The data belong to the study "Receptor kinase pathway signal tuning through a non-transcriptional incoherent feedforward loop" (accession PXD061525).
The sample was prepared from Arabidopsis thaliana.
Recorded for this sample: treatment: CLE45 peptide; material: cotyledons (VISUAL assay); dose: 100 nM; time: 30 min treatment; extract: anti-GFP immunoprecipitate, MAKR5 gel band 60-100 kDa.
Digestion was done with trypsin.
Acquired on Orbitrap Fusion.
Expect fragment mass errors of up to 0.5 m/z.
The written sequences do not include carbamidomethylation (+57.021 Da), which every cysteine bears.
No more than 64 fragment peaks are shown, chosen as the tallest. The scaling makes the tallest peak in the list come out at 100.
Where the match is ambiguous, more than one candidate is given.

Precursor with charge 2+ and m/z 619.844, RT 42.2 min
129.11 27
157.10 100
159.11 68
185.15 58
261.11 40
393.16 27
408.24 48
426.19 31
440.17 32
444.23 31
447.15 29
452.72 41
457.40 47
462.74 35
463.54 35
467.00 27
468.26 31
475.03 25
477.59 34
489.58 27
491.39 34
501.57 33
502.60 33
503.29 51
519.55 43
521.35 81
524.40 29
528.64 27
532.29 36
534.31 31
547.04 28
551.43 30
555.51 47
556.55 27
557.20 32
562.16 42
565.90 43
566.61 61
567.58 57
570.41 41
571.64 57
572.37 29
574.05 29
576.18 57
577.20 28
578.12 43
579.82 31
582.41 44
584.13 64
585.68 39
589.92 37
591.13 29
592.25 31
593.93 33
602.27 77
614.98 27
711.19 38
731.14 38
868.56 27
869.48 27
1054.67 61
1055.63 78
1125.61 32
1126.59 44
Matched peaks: y2 at 261.11, y3 at 408.24, y4 at 521.35, y7 at 868.56, y9 at 1054.67, y10 at 1125.61, b2 at 185.15, y1-H2O at 129.11, y4-H2O at 503.29, a2 at 157.10
Match: LAGESFILFNK (confidence 0.99)
Modified residues: none
Bonds covered: 6 of 10
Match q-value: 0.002
Order not fixed by the main ion series: G3-E4, S5-I7, N10-K11